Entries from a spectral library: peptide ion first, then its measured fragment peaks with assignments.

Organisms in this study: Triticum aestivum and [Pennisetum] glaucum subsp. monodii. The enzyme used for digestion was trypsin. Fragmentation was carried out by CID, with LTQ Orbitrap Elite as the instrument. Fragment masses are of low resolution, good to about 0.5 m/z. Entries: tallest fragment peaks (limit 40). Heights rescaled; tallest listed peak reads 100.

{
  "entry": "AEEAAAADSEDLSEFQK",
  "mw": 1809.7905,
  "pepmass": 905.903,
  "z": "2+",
  "mass": [1197.55, 1268.58, 1339.64, 1082.47, 866.40, 1198.79, 928.54, 638.44, 869.76, 804.63, 1340.65, 907.93, 867.92, 1260.55, 853.39, 1269.73, 1665.82, 543.34, 862.45, 995.50, 1179.50, 1410.56, 614.25, 751.95, 1173.46, 1083.60, 729.39, 795.21, 855.77, 864.48, 767.49, 858.25, 996.70, 797.48, 530.32, 942.86, 422.24, 753.37, 1412.13, 584.34],
  "intensity": [100, 92, 66, 62, 61, 58, 58, 56, 49, 45, 36, 34, 34, 32, 31, 30, 30, 28, 27, 27, 27, 26, 25, 23, 23, 22, 21, 20, 20, 19, 19, 19, 19, 18, 18, 17, 17, 16, 16, 16],
  "label": ["y10", "y11", "y12", "y9", "y7", "", "", "y5", "", "", "y12 isotope", "", "", "b13", "", "y11 isotope", "", "b6", "", "y8", "y10-H2O", "y13", "b7", "", "b12", "y9 isotope", "b8", "", "", "", "", "", "", "", "", "", "y3", "", "", ""]
}
Conf.: 0.99

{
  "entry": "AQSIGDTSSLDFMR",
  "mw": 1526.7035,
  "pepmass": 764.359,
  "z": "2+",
  "mass": [1128.53, 1129.50, 855.39, 1328.49, 568.39, 1329.57, 1072.59, 956.46, 1071.45, 1073.61, 1241.55, 453.24, 655.68, 976.61, 1330.49, 664.71, 1130.76, 957.38, 1242.54, 382.19, 768.28, 856.44, 734.36, 977.49, 656.46, 777.25, 1111.55, 681.49, 269.06, 621.35, 960.58, 731.58, 592.31, 649.26, 1243.77, 647.64, 721.28, 715.21, 862.37, 857.51],
  "intensity": [100, 58, 56, 35, 35, 34, 29, 28, 27, 27, 25, 23, 22, 21, 21, 20, 19, 19, 17, 16, 16, 16, 15, 15, 13, 13, 13, 13, 13, 13, 12, 12, 12, 12, 11, 11, 11, 11, 10, 10],
  "label": ["y10", "y10 isotope", "y7", "y12", "y4", "y12 isotope", "", "y8", "y9", "", "y11", "y3", "", "", "", "y12++", "", "y8 isotope", "y11 isotope", "b4-H2O", "y6", "y7 isotope", "", "", "", "", "y10-NH3", "y5", "b3-H2O", "y11++", "b10", "", "", "", "", "", "", "", "", ""]
}
Conf.: 0.99